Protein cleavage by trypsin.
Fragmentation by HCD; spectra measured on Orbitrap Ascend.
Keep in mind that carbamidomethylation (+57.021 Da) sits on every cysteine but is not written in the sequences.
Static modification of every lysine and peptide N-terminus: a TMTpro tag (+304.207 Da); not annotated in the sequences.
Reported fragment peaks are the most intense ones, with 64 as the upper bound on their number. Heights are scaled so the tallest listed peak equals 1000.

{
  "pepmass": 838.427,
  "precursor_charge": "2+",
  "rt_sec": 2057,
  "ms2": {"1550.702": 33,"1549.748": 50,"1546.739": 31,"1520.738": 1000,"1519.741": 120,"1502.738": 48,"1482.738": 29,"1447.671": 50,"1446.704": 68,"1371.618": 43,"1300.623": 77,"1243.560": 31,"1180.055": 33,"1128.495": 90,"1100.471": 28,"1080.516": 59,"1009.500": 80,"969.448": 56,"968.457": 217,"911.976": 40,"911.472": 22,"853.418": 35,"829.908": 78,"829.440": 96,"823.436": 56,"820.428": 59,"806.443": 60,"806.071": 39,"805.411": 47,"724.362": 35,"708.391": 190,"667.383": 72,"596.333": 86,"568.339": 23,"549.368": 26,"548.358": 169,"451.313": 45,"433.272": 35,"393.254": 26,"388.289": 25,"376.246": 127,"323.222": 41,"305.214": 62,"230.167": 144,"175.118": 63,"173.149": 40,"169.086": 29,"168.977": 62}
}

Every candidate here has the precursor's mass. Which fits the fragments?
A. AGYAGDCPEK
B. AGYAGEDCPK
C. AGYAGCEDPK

Result: B, AGYAGEDCPK. Per candidate, the matched b and y ions number 8 for A, 12 for B and 9 for C.

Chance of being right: 99%
Peak assignments: 305.214 = tag ion; 376.246 = b1; 433.272 = b2; 451.313 = y1; 568.339 = a3; 596.333 = b3; 667.383 = b4; 708.391 = y3; 805.411 = y4-18; 823.436 = y4; 829.440 = precursor-18^2+; 829.908 = precursor-17^2+; 968.457 = b7; 1009.500 = y6; 1080.516 = y7; 1128.495 = b8; 1300.623 = y9